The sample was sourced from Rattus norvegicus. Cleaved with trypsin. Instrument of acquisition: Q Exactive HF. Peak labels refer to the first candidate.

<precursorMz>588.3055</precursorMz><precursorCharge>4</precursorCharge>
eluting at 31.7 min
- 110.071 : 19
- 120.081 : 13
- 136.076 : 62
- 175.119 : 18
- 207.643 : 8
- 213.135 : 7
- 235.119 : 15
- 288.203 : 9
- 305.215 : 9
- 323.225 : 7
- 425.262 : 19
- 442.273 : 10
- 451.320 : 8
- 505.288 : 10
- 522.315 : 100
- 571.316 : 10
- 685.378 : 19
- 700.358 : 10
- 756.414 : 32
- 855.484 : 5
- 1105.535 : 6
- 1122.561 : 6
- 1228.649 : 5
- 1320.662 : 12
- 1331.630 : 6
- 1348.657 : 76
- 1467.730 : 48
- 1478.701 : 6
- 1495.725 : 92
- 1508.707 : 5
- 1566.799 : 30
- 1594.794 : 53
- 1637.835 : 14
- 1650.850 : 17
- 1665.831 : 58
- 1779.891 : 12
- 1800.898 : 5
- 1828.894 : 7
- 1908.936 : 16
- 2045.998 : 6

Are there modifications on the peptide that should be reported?
Yes, record a TMTpro tag on the N-terminus.

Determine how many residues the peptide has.
16 residues.

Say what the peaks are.
175.119 is y1 +R, 288.203 is y2 +L, 425.262 is y3 +H, 213.135 is y3++, 522.315 is y4 +P, 685.378 is y5 +Y, 756.414 is y6 +A, 855.484 is y7 +V, 1228.649 is y10 +PEF, 1650.850 is y13 +HER, 1779.891 is y14 +E, 1908.936 is y15 +E, 442.273 is b1 +[TMTpro]-H, 571.316 is b2 +E, 700.358 is b3 +E, 1122.561 is b6 +HER, 1348.657 is b8 +PE, 1495.725 is b9 +F, 1594.794 is b10 +V, 1665.831 is b11 +A, 1828.894 is b12 +Y, 505.288 is y4-NH3, 1105.535 is b6-NH3, 1331.630 is b8-NH3, 1478.701 is b9-NH3, 1320.662 is a8, 1467.730 is a9, 1566.799 is a10, 1637.835 is a11, 1800.898 is a12, 235.119 is int PH, 110.071 is H immonium, 120.081 is F immonium, 136.076 is Y immonium, 305.215 is tag ion

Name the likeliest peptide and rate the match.
[TMTpro]-HEEHERPEFVAYPHLR [0.99]

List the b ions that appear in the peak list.
b1, b2, b3, b6, b8, b9, b10, b11 and b12.

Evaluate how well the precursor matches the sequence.
The error is -0.4 ppm relative to the theoretical m/z of 588.3058.